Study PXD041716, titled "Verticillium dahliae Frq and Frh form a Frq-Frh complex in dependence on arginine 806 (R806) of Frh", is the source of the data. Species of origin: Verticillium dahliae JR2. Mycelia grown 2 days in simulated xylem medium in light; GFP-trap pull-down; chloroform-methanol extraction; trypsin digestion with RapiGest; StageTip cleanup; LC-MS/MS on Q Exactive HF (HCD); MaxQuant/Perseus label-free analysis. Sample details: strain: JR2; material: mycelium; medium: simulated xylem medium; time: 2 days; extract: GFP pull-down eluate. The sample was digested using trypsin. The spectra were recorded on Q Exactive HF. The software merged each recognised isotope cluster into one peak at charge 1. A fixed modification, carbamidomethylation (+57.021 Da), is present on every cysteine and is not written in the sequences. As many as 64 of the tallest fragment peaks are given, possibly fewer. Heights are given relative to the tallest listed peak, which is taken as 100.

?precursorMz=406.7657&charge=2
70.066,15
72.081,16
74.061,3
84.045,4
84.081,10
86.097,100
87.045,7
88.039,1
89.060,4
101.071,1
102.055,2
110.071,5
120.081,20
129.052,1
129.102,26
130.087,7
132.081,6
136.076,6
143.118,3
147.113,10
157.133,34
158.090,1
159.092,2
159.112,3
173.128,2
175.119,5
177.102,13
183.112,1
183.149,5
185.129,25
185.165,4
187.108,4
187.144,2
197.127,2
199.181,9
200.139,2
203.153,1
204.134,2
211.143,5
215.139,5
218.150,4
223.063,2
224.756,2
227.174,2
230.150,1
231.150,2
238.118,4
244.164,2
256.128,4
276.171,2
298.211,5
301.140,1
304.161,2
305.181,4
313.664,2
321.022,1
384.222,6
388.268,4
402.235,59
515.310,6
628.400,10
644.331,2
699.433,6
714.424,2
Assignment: LALIPSAK
Estimated confidence: firm, 99%
Modified residues: none
Theoretical neutral mass: 811.5167 Da
Error: +0.1 ppm
Matched intensity: 70%
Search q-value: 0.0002
Source protein: 3-oxoacyl-[acyl-carrier-protein] reductase (BJF96_g6287, A0A366NFM8)
Residues: 63-70
Organism: Verticillium dahliae
Termini: one end was not made by the enzyme
Residues the ladder does not order: none
Assigned peaks: 86.097 (Imm-L/I), 402.235 (y4), 157.133 (a2), 129.102 (y1-H2O), 185.129 (b2), 70.066 (Imm-P), 84.081 (Imm-K-NH3), 628.400 (y6), 147.113 (y1), 199.181 (internal LI-CO), 130.087 (y1-NH3), 384.222 (y4-H2O), 515.310 (y5), 699.433 (y7), 298.211 (b3), 183.149 (internal IP-CO), 211.143 (internal IP), 218.150 (y2), 256.128 (internal PSA), 238.118 (internal PSA-H2O), 305.181 (y3), 227.174 (internal LI), 200.139 (y2-H2O)